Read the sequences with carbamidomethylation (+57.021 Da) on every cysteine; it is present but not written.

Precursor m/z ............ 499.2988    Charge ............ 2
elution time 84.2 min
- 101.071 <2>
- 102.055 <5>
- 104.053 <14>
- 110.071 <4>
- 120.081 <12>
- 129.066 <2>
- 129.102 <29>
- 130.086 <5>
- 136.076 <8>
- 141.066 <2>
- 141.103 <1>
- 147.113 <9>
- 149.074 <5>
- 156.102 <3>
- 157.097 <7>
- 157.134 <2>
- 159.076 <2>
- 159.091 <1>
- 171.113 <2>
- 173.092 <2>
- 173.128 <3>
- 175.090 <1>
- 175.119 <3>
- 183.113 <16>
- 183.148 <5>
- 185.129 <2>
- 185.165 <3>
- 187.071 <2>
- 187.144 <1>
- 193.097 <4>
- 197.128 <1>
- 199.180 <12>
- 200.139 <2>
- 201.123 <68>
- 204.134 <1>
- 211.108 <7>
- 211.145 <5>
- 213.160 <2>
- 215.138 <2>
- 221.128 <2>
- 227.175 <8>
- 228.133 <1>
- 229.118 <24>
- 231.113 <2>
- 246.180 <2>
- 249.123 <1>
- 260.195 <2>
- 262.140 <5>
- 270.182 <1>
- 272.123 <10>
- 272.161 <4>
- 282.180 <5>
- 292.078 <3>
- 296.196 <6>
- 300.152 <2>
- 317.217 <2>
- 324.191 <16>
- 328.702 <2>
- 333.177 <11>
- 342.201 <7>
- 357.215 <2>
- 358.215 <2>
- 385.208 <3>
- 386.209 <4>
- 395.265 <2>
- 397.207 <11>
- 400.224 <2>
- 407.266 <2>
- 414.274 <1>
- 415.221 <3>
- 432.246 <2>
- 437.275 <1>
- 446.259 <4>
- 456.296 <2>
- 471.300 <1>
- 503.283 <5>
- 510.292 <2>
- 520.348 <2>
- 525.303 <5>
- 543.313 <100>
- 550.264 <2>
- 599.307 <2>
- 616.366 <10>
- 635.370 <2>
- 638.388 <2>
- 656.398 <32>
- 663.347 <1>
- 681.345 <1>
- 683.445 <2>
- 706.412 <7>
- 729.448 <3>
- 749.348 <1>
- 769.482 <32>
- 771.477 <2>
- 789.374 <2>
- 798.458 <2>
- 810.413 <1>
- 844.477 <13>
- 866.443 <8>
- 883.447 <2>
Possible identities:
1. EVILPLADK (prob. 99%)
PTMs: none
Calculated monoisotopic mass: 996.5855 Da
Explained intensity: 65%
Bonds covered: 7 of 8
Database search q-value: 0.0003
Order not fixed by the main ion series: E1-V2
Assigned peaks:
y1 147.113
y2 262.140
y3 333.177
y4 446.259
y5 543.313
y5++ 272.161
y6 656.398
y6++ 328.702
y7 769.482
b2 229.118
b3 342.201
y1-H2O 129.102
y1-NH3 130.086
y5-H2O 525.303
y6-H2O 638.388
b2-H2O 211.108
b3-H2O 324.191
b4-H2O 437.275
a1 102.055
a2 201.123
internal LA-CO 157.134
internal AD-CO 159.076
internal LP-CO 183.148
internal LA 185.129
internal VI-CO 185.165
internal AD 187.071
internal IL-CO 199.180
internal LP 211.145
internal VI 213.160
internal IL 227.175
internal PLA 282.180
internal LPLA 395.265
internal PLAD 397.207

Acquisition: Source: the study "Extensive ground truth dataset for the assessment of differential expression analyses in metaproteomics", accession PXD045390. For digestion, trypsin was used. Recorded with HCD fragmentation (instrument: Orbitrap Exploris 480).